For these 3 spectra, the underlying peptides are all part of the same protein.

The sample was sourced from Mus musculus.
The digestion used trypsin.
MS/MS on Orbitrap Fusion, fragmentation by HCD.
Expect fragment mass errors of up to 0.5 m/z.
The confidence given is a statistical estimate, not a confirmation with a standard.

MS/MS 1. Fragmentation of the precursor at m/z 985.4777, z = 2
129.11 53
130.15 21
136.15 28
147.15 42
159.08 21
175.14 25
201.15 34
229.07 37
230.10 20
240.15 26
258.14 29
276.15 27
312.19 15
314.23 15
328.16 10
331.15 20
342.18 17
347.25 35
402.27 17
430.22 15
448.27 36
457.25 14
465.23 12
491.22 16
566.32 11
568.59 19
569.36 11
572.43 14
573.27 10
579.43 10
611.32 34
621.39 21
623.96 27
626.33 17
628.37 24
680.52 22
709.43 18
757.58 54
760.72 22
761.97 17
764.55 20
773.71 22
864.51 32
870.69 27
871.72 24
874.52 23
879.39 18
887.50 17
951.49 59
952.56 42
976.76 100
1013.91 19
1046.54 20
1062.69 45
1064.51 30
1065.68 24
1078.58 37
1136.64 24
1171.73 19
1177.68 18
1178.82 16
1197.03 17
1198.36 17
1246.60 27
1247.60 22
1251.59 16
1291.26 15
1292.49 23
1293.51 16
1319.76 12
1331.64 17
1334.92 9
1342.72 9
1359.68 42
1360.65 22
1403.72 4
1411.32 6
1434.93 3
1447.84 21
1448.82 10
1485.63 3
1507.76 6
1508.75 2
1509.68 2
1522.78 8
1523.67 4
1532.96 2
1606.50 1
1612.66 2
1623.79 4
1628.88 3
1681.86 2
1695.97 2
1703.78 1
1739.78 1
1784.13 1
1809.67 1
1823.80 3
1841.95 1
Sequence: DLIDFDDRQQIYTAEK, 0.99
Peak identities: y1-H2O (129.11); imm Y (136.15); y1 (147.15); a2 (201.15); b2 (229.07); y2-H2O (258.14); y2 (276.15); a3 (314.23); b3 (342.18); y3 (347.25); y4-H2O (430.22); y4 (448.27); b4 (457.25); y5 (611.32); b10++ (623.96); y10++ (626.33); b11++ (680.52); y12++ (757.58); parent-H2O++ (976.76); y9 (1136.64); b10 (1246.60); b10 isotope (1247.60); y10 (1251.59); a11 (1331.64); b11-NH3 (1342.72); b11 (1359.68); b11 isotope (1360.65); b12 (1522.78); b12 isotope (1523.67); b13 (1623.79); y13 (1628.88); b15 (1823.80)

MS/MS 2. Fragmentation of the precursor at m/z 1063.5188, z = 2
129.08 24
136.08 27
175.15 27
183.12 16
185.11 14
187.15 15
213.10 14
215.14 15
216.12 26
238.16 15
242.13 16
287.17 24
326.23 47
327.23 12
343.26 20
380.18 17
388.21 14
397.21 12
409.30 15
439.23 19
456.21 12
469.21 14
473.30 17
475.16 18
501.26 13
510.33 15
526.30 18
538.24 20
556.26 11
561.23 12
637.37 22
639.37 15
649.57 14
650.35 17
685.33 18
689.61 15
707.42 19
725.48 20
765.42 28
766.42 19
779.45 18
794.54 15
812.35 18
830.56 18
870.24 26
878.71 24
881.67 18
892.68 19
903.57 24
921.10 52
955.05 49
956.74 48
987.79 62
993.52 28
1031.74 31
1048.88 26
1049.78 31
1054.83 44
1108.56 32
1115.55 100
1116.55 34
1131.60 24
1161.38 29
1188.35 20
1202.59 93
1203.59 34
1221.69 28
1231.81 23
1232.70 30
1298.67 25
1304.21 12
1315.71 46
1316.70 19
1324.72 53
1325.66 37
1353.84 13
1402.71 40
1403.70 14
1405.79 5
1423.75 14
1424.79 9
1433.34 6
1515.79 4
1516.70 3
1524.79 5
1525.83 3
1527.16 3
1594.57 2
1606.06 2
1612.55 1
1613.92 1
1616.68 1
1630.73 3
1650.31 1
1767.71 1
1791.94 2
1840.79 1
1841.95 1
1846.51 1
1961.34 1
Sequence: LTEEETVCLDLDKVEAYR, 0.99
Peak identities: imm Y (136.08); y1 (175.15); a2 (187.15); b2 (215.14); b3-H2O (326.23); y3 (409.30); b4-NH3 (456.21); b4 (473.30); y4 (538.24); y5 (637.37); b6-H2O (685.33); y6 (765.42); y16++ (956.74); y8 (993.52); parent-H2O++ (1054.83); y9 (1108.56); b10-H2O (1115.55); b10-H2O isotope (1116.55); y10 (1221.69); y11 (1324.72); y11 isotope (1325.66); y12-H2O (1405.79); y12 (1423.75); y12 isotope (1424.79); y13 (1524.79); y13 isotope (1525.83)

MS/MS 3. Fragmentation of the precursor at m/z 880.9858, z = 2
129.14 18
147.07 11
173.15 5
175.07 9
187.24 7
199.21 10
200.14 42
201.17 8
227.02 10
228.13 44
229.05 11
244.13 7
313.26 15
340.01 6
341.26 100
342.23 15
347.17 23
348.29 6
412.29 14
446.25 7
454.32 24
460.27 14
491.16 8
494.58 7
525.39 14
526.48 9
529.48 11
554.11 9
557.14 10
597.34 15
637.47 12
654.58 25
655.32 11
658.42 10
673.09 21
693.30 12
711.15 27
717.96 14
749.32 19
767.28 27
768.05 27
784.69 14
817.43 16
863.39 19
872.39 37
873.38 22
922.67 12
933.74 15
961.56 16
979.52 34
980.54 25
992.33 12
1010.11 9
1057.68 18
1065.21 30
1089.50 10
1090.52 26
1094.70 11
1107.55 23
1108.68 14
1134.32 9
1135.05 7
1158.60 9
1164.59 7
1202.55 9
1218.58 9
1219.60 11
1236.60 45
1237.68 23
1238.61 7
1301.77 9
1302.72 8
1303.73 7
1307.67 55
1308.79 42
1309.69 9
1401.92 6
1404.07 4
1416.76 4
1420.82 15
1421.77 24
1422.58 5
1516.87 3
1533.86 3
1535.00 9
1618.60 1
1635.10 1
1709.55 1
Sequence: NLLLAEQGSTHHITVK, 0.99
Peak identities: y1-H2O (129.14); y1 (147.07); a2 (200.14); b2 (228.13); a3 (313.26); b3 (341.26); y3 (347.17); b4 (454.32); y4 (460.27); b5 (525.39); y5 (597.34); b6-NH3 (637.47); y12++ (654.58); y13++ (711.15); y7-H2O (817.43); parent-H2O++ (872.39); y9 (979.52); y9 isotope (980.54); y10-NH3 (1090.52); y10 (1107.55); y10 isotope (1108.68); b11 (1164.59); y11-H2O (1218.58); y11-NH3 (1219.60); y11 (1236.60); y11 isotope (1237.68); b12 (1301.77); b12 isotope (1302.72); y12 (1307.67); y12 isotope (1308.79); y13 (1420.82); y14-NH3 (1516.87); y14 (1533.86)

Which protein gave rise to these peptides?
Desmoplakin (Dsp, E9Q557).